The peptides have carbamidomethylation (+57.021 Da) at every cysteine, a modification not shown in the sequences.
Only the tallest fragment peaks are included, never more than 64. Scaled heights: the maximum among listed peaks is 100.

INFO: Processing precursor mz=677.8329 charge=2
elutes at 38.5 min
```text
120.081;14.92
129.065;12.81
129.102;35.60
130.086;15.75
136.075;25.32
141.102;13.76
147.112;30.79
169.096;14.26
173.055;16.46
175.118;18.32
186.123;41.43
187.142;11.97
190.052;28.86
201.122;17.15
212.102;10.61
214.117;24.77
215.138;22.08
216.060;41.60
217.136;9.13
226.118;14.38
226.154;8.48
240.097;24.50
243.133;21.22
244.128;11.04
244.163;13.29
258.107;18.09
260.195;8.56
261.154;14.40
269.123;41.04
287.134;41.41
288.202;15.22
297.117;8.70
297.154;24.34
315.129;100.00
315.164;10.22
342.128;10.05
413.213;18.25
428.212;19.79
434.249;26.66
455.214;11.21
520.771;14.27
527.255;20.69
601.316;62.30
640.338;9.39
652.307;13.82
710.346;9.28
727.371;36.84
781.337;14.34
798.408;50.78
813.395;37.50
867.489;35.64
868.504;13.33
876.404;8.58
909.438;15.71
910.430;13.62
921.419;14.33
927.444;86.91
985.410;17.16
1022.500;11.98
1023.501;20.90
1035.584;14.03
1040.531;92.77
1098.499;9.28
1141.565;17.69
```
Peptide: [+43.0058]-DGVIEASINHEK
Estimated probability: 0.99
Alternative assignments: -
Modifications: carbamylation on the N-terminus | Formula: C56H91N17O22 | Share of listed intensity explained: 52% | Cleavages seen: 9 of 11 | From protein: 26S proteasome non-ATPase regulatory subunit 3 (PSMD3, O43242) | Species: Homo sapiens | Observed mass: 1353.651 Da
Ion assignments: y1-H2O = 129.102; y1-NH3 = 130.086; y1 = 147.112; int. SI = 201.122; int. IE-CO = 215.138; b2 = 216.060; int. IE = 243.133; a3 = 287.134; b3-H2O = 297.117; int. SIN-H2O = 297.154; b3 = 315.129; int. SIN = 315.164; y3 = 413.213; b4 = 428.212; y9++ = 520.771; y4 = 527.255; y5 = 640.338; y6-NH3 = 710.346; y6 = 727.371; y7 = 798.408; y8-H2O = 909.438; y8-NH3 = 910.430; y8 = 927.444; y9-NH3 = 1023.501; y9 = 1040.531

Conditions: Sample origin: Homo sapiens. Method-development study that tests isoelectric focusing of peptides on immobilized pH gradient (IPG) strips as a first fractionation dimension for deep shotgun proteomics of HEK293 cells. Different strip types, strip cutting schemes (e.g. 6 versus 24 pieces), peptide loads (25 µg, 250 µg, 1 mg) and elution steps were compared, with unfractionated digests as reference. Sample conditions: run type: fraction series; strain: HEK293; material: cells; dose: 1 mg peptide; fraction: 01. Proteins were subjected to digestion with trypsin. Frag. method: HCD.